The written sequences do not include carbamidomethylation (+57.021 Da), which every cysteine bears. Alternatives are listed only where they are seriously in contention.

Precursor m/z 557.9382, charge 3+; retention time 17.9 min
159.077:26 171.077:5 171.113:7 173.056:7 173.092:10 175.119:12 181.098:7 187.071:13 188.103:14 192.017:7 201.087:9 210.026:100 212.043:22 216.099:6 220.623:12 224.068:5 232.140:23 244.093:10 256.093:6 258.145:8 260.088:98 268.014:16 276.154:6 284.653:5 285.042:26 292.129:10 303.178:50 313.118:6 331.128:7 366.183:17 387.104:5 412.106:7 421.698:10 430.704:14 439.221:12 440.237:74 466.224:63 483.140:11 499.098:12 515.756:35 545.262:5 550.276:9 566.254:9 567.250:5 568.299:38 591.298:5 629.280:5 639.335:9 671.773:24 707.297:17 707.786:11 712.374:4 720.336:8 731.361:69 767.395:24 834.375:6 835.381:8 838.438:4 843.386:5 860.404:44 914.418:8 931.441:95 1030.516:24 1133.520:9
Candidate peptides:
1. YKGGAGGENAGASLYEK - 0.90
PTMs: none | Molecular formula: C72H110N20O26 | Calculated monoisotopic mass: 1670.7900 Da | Intensity explained: 7% | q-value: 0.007 | Neutral mass: 1670.793 Da | Order not fixed by the main ion series: Y1-G7, G11-A12, S13-L14, E16-K17
Fragment ions: 258.145 [y2-H2O+], 276.154 [y2+], 439.221 [y3+], 591.298 [b7+], 639.335 [y5+], 720.336 [b8+], 767.395 [y7+], 834.375 [b9+], 838.438 [y8+]

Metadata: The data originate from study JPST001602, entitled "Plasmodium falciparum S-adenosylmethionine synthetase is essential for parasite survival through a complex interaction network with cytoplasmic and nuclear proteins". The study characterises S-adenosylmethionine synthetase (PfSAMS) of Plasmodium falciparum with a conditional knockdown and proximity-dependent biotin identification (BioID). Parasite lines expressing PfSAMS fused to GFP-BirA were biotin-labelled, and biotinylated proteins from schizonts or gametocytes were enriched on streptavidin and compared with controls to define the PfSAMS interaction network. The sample: organism: Plasmodium falciparum; strain: NF54; extract: streptavidin pull-down of biotinylated proteins; method: nanoLC-MS/MS Orbitrap Exploris 480 DDA positive mode. Protein digestion was performed with trypsin. The fragmentation method was HCD.